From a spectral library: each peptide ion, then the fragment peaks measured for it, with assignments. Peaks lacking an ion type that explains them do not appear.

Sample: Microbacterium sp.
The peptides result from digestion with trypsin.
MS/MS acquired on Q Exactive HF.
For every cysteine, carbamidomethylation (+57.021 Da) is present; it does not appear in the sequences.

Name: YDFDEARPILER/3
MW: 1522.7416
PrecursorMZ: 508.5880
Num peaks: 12
120.081 19 Imm-F
136.076 100 Imm-Y
175.119 17 y1
251.102 16 a2
279.097 13 b2
427.765 5 y7^2+
492.285 11 y8^2+
549.797 7 y9^2+
623.334 21 y10^2+
627.386 9 y5
680.847 19 y11^2+
1081.558 4 y9-17
ID confidence: secure